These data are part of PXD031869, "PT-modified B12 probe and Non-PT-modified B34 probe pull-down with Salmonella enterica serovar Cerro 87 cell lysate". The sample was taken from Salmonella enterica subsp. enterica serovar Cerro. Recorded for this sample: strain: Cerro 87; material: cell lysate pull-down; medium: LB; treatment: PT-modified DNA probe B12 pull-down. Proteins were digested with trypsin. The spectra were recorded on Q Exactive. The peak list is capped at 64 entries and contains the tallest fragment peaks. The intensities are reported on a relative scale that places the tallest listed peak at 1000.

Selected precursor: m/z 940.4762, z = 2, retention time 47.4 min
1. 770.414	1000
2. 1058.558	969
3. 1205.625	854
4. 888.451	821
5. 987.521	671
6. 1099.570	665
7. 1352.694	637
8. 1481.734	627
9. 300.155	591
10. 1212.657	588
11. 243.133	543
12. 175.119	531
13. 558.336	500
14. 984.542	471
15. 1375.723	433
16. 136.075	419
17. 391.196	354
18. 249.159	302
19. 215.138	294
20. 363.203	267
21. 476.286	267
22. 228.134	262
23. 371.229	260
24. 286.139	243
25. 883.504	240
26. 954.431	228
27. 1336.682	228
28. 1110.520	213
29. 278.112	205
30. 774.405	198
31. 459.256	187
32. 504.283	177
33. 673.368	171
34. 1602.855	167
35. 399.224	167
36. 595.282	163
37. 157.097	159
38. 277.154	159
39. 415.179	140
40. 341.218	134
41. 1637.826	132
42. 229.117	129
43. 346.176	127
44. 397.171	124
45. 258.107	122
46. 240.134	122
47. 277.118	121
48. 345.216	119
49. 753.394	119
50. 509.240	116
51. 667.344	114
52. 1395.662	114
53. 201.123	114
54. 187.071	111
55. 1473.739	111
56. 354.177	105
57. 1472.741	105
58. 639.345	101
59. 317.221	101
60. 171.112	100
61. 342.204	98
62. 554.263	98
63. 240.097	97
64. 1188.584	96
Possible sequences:
- IEGVEFFAVNTDAQALR, probability 90%
Modified residues: none
Molecular formula: C84H130N22O27
Calculated mass: 1878.9476 Da
Intensity explained: 50%
Bond coverage: 12 of 16
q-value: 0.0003
Assigned peaks: 1058.558: y10; 1205.625: y11; 888.451: y8; 987.521: y9; 1352.694: y12; 1481.734: y13; 300.155: b3; 243.133: b2; 175.119: y1; 558.336: y5; 215.138: a2; 371.229: a4; 286.139: internal-EGV; 774.405: y7; 673.368: y6; 399.224: b4; 157.097: internal-GV; 415.179: internal-EGVE; 1637.826: y15; 229.117: internal-VE; 277.118: internal-EF; 201.123: internal-VE-28; 187.071: internal-EG; 171.112: internal-AV